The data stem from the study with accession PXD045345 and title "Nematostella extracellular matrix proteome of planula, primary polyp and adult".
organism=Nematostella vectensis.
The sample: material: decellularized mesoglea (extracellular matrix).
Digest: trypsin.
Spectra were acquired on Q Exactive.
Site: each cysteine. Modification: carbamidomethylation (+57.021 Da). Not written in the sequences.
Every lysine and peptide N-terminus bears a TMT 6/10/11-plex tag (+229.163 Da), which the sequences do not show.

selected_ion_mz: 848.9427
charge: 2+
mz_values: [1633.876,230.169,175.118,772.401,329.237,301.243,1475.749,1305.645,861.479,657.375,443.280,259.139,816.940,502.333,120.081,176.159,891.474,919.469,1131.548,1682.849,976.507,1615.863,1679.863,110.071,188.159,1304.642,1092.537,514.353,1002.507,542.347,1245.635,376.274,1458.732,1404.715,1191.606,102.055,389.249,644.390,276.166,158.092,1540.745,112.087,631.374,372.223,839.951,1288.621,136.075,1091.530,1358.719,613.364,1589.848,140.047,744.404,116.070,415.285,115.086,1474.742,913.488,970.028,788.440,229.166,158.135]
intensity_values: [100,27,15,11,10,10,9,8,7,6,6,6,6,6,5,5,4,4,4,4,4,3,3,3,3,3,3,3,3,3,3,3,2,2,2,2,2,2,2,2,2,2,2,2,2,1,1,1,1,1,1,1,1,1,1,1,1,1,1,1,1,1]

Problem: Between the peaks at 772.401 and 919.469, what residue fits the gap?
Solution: Between the peaks lies a gap of 147.068, matching phenylalanine (F), for which the residue mass is 147.068.

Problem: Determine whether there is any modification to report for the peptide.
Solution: Yes - oxidation on M7.

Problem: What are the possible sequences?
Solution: VNVDDFM[+15.9949]EILTR
Reliability: 99%

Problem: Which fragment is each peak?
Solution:
102.055 → immonium E
112.087 → immonium R-NH3
120.081 → immonium F
158.092 → y1-NH3
175.118 → y1
230.169 → intact tag
259.139 → y2-NH3
276.166 → y2
301.243 → a1
329.237 → b1
372.223 → y3-NH3
389.249 → y3
415.285 → a2
443.280 → b2
502.333 → y4
514.353 → a3
542.347 → b3
613.364 → y5-H2O
631.374 → y5
657.375 → b4
744.404 → a5
772.401 → b5
816.940 → precursor-CH4SO++
861.479 → y7-CH4SO
891.474 → a6
919.469 → b6
976.507 → y8-CH4SO
1002.507 → b7-CH4SO
1091.530 → y9-CH4SO
1131.548 → b8-CH4SO
1304.642 → y11-CH4SO

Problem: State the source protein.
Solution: Uncharacterized protein (NEMVEDRAFT_v1g243450, A7S7W7), residues 634 to 645.